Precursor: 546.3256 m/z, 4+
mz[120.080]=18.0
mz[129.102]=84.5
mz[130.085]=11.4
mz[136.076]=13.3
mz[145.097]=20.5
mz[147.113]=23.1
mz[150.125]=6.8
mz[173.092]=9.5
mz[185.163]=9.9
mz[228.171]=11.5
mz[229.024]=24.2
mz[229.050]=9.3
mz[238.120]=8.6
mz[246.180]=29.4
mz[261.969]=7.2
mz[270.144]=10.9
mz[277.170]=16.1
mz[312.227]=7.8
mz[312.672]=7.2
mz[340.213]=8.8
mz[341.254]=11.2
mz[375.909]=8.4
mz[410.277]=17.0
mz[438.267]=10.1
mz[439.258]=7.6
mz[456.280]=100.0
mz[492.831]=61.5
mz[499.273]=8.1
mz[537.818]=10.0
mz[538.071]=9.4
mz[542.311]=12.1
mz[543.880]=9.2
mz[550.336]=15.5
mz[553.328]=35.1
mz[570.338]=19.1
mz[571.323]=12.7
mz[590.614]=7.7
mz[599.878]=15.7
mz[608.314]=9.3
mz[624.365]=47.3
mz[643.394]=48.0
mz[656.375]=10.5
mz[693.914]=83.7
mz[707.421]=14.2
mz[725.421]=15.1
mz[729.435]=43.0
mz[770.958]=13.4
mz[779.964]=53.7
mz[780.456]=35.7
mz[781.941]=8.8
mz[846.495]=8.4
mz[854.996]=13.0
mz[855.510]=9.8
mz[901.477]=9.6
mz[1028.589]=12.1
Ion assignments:
147.11 y1 +K
246.18 y2 +V
492.83 y8²⁺
599.88 y10²⁺ +VD
643.39 y11²⁺ +S
693.91 y12²⁺ +T
729.44 y13²⁺ +A
779.96 y14²⁺ +T
228.17 b2 +KV
341.25 b3 +I
456.28 b4 +D
553.33 b5 +P
277.17 b5²⁺
624.37 b6 +A
725.42 b7 +T
542.31 b11²⁺
129.10 y1-H2O
130.09 y1-NH3
770.96 y14-H2O²⁺
855.00 y16-H2O²⁺
438.27 b4-H2O
439.26 b4-NH3
145.10 internal AT-CO
173.09 internal AT
270.14 internal PAT
Match: KVIDPATATSVDLRDIKIVK (prob. 0.99)
Mods: none
Formula: C97H172N26O30
Calculated monoisotopic mass: 2181.2733 Da
Bonds covered: 13 of 19
From protein: T-complex protein 1 subunit delta (CCT4, P50991)
Residues: 193-212
Precursor neutral mass: 2181.273 Da
Residues the ladder does not order: K1-V2, L13-I18

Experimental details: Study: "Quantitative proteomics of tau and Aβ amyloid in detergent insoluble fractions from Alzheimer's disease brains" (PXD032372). This one is from Homo sapiens. Proteins were digested with Lys-N. The peptide ions were fragmented by HCD; the mass spectrometer was Orbitrap Eclipse.